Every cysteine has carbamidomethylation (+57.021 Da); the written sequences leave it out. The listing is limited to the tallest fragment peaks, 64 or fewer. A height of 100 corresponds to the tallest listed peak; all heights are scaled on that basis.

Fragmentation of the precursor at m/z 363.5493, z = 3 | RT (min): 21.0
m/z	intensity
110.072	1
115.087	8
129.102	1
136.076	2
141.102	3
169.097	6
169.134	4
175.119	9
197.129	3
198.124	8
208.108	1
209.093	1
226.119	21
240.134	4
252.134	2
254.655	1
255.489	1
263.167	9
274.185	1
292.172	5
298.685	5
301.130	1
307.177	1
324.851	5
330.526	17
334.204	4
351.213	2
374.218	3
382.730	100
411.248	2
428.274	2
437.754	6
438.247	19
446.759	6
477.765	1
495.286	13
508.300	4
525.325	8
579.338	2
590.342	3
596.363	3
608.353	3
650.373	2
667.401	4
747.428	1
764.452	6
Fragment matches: 382.73 -> y7++, 226.12 -> PQ internal, 438.25 -> y8-NH3++, 330.53 -> y9+++, 495.29 -> y9++, 263.17 -> y4++, 175.12 -> y1, 198.12 -> PQ-CO internal, 525.33 -> y4, 446.76 -> y8++, 764.45 -> y7, 169.10 -> PA internal, 298.69 -> y5++, 508.30 -> y4-NH3, 334.20 -> y6++, 169.13 -> a2, 240.13 -> PAA internal, 667.40 -> y6, 590.34 -> PAAPPR internal, 374.22 -> y7-NH3++, 596.36 -> y5, 141.10 -> PA-CO internal, 197.13 -> b2, 579.34 -> y5-NH3, 428.27 -> y3, 411.25 -> y3-NH3, 650.37 -> y6-NH3, 351.21 -> PPR internal, 254.66 -> y4-NH3++, 747.43 -> y7-NH3, 255.49 -> y7+++, 307.18 -> b3-H2O
Peptide matches:
#1 VPQPAAPPRR (prob. 0.99)
Mods: none; Elemental formula: C48H81N17O12; Theoretical neutral mass: 1087.6251 Da; Organism: Homo sapiens

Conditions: Sample: Homo sapiens. The digest was prepared with trypsin. Fragmentation method: HCD.